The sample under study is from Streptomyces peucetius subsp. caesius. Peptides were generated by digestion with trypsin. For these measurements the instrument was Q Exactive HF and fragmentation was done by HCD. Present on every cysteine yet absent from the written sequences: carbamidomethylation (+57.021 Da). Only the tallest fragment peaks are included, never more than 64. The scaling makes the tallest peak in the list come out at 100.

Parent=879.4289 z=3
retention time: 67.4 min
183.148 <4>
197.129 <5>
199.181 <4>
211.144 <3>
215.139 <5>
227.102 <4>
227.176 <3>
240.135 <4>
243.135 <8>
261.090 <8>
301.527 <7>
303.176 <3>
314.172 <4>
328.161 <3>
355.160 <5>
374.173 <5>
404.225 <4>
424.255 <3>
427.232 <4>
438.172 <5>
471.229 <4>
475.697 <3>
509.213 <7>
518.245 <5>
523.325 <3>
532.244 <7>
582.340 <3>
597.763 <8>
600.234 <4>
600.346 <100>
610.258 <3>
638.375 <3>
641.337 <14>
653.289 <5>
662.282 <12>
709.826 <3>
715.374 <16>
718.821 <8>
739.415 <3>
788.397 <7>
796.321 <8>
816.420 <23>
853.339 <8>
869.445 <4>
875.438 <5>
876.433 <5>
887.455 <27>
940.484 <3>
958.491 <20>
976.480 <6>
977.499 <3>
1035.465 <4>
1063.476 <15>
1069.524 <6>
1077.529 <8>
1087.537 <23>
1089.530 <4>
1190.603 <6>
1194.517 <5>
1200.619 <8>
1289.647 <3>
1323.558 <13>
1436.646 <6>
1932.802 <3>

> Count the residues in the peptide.
26 amino acid residues.

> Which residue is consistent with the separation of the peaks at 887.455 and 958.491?
Between the peaks lies a gap of 71.036, matching alanine (A), for which the residue mass is 71.037.

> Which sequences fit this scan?
DNHAATGEGPLMELIEAATDPVTGAR, probability 0.99

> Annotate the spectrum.
183.148  int PL-CO
197.129  int PV
199.181  int LI-CO
211.144  int PL
215.139  int EL-CO
227.176  int LI
243.135  int EL
261.090  int ME
303.176  y3
314.172  int IEA
374.173  int LME
404.225  y4
438.172  b4
471.229  int PLME
475.697  b10²⁺
509.213  b5
532.244  b11²⁺
582.340  y6-H2O
597.763  b12²⁺
600.346  y6
610.258  b6
662.282  b13²⁺
709.826  b14-H2O²⁺
715.374  y7
718.821  b14²⁺
796.321  b8
816.420  y8
853.339  b9
869.445  y9-H2O
887.455  y9
940.484  y10-H2O
958.491  y10
1063.476  b11
1069.524  y11-H2O
1087.537  y11
1194.517  b12
1200.619  y12
1323.558  b13
1436.646  b14